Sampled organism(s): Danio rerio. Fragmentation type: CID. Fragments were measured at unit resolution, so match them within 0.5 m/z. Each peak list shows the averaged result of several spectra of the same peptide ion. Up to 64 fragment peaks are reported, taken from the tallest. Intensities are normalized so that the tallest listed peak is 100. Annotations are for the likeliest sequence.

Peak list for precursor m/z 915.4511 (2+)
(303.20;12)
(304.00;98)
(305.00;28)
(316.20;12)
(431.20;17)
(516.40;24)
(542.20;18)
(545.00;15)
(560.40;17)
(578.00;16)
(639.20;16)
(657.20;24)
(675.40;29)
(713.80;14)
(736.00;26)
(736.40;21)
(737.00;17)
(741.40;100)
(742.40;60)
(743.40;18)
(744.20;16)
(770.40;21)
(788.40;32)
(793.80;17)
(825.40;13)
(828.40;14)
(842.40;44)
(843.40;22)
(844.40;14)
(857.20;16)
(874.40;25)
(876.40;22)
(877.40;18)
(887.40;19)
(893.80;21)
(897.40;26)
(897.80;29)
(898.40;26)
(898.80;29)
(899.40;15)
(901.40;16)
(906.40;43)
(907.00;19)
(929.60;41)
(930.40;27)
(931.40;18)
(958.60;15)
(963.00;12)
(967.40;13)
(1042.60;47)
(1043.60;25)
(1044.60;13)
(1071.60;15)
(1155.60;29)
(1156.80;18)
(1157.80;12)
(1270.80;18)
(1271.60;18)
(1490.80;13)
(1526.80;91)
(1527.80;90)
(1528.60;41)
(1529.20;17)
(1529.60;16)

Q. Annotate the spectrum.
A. {"y2+": 304.00, "y4+": 516.40, "y6+": 741.40, "y7+": 842.40, "y8+": 929.60, "y9+": 1042.60, "y10+": 1155.60, "y11+": 1270.80, "y13++": 736.00, "b4+": 431.20, "b5+": 560.40, "b6+": 675.40, "b7+": 788.40, "b8+": 901.40, "b14+": 1526.80, "y7-NH3+": 825.40, "b5-H2O+": 542.20, "b6-H2O+": 657.20, "b7-H2O+": 770.40, "b10-H2O+": 1071.60, "p-H2O++": 906.40, "y6+ 13C": 742.40, "y7+ 13C": 843.40, "y8+ 13C": 930.40, "y9+ 13C": 1043.60, "b14+ 13C": 1527.80}

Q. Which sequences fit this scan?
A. MLDAEDILSTPKPDER (99%)